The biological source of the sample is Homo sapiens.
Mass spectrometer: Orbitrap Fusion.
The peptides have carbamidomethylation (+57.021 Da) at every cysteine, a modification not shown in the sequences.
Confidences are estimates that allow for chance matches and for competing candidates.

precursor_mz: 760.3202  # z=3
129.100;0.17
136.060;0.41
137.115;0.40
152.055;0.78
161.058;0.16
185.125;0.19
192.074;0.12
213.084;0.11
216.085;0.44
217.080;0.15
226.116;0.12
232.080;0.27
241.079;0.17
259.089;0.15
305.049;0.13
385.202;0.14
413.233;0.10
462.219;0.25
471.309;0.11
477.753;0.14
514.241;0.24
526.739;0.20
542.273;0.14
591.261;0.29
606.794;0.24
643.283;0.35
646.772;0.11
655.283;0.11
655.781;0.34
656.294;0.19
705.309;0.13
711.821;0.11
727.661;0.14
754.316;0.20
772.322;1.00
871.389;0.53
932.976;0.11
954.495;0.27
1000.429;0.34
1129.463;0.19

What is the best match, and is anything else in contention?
{"K(+8.01)R(+10.01)S(+79.97)VAVS(+79.97)DEEEVEEEAER(+10.01)": 0.99}

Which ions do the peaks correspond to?
185.125 → y1
241.079 → internal EE-H2O
259.089 → internal EE
385.202 → y3
462.219 → b8-H3PO4^2
471.309 → b4-H3PO4
514.241 → y4
526.739 → b9-H3PO4^2
591.261 → b10-H3PO4^2
643.283 → y5
655.781 → b11-H3PO4^2
656.294 → b11-H3PO4^2+i
705.309 → b12-H3PO4^2
772.322 → y6
871.389 → y7
1000.429 → y8
1129.463 → y9

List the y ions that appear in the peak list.
y1, y3, y4, y5, y6, y7, y8 and y9.

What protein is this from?
ATPase MORC2 (MORC2, Q9Y6X9), residues 737 to 754.

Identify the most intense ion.
m/z 772.322 corresponds to y6, i.e. the last 6 residues (EEEAER), charge 1+.